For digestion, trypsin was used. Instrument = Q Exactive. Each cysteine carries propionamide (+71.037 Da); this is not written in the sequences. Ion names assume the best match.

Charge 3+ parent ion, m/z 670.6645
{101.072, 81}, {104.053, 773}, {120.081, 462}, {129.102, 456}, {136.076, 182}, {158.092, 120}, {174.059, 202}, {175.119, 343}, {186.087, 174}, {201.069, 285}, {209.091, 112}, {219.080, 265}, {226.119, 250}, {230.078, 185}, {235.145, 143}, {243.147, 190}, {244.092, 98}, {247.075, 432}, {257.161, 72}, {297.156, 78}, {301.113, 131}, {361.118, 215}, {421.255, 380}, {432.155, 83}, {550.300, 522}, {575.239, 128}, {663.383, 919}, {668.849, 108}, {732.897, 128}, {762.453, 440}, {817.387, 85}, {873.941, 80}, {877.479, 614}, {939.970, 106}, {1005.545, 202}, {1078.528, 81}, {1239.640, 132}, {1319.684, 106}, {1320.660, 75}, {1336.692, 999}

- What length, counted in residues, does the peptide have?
  Residue count: 17.

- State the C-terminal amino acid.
  Arginine (R)

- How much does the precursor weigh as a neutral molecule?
  By the relation M = (m/z − 1.00728) × 3, M is 2008.972 Da.

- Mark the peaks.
  175.119 [y1 +R], 421.255 [y3 +FV], 550.300 [y4 +E], 663.383 [y5 +L], 762.453 [y6 +V], 877.479 [y7 +D], 1005.545 [y8 +Q], 1239.640 [y10 +SF], 1336.692 [y11 +P], 668.849 [y11 2+], 732.897 [y12 2+ +K], 939.970 [y16 2+], 247.075 [b2 +MD], 361.118 [b3 +N], 432.155 [b4 +A], 158.092 [y1-NH3], 257.161 [y2-NH3], 873.941 [y15-NH3 2+], 219.080 [a2], 186.087 [internal NA], 230.078 [internal DN], 243.147 [internal NK], 244.092 [internal QD], 301.113 [internal DNA], 101.072 [Imm-Q], 104.053 [Imm-M], 120.081 [Imm-F]

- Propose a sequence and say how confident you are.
  MDNANKPSFQDVLEFVR
Probability: 99%

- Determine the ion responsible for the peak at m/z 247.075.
  At m/z 247.075 the ion is b2, which denotes the first 2 residues (MD), charge 1+.

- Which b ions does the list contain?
  b2, b3 and b4.

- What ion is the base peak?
  mz=1336.692; ion=y11; description=the last 11 residues (PSFQDVLEFVR), charge 1+

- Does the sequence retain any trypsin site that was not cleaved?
  No missed sites.